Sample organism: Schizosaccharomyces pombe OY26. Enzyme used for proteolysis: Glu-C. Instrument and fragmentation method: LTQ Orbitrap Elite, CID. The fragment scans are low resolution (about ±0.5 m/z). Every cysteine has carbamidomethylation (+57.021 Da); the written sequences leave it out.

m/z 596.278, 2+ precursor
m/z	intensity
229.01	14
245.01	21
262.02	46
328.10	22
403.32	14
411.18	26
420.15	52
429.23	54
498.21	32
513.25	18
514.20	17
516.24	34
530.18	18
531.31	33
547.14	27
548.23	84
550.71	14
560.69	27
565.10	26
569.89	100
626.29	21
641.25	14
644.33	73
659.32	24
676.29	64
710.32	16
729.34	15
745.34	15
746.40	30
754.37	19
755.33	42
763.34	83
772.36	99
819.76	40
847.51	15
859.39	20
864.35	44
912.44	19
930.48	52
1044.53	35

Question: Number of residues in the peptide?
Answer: Its length is 11 residues.

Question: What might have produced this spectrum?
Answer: LDVTSQQSANE
Estimated confidence: secure, 99%

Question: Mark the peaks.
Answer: 262.02 is y2; 420.15 is y4; 548.23 is y5; 676.29 is y6; 763.34 is y7; 864.35 is y8; 229.01 is b2; 328.10 is b3; 429.23 is b4; 516.24 is b5; 644.33 is b6; 772.36 is b7; 859.39 is b8; 930.48 is b9; 1044.53 is b10; 245.01 is y2-NH3; 530.18 is y5-H2O; 659.32 is y6-NH3; 745.34 is y7-H2O; 411.18 is b4-H2O; 498.21 is b5-H2O; 626.29 is b6-H2O; 754.37 is b7-H2O; 755.33 is b7-NH3; 912.44 is b9-H2O

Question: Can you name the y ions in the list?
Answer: y2, y4, y5, y6, y7 and y8.